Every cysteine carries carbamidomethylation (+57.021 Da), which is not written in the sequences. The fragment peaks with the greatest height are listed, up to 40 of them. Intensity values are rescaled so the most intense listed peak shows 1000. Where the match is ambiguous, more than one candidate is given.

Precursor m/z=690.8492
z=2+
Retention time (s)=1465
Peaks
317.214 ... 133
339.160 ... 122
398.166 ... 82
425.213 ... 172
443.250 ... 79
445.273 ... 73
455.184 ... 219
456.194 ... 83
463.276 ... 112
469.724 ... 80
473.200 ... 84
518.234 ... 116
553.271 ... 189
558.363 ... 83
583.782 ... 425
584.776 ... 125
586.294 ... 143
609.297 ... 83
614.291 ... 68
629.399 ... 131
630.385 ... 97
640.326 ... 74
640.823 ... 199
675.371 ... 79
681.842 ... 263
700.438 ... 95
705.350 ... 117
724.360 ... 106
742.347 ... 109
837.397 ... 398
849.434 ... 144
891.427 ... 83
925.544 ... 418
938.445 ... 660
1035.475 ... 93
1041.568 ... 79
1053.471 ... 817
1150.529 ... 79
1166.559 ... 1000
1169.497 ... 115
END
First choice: TIIDTFHQYSR [secure, 99%]
PTMs: none; Precursor error: +0.3 ppm; Matched intensity: 56%; Protein's organism: Mus musculus; Observed mass: 1379.684 Da; Order not fixed by the main ion series: F6-H7, Y9-R11
Matched peaks: {"y3": 425.213, "b4": 443.250, "y7^2+": 469.724, "y8-H2O^2+": 518.234, "y4": 553.271, "y9^2+": 583.782, "y10^2+": 640.326, "p-H2O^2+": 681.842, "y6": 837.397, "y7": 938.445, "y8": 1053.471, "y9": 1166.559}

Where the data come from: Sample origin: Mus musculus. Recorded for this sample: material: spleen macrophages; health: beta-thalassemia; genotype: Hbbth3/+ (heterozygous beta1/beta2 globin deletion). The protein sample was treated with trypsin for digestion. MS instrument: timsTOF Pro 2.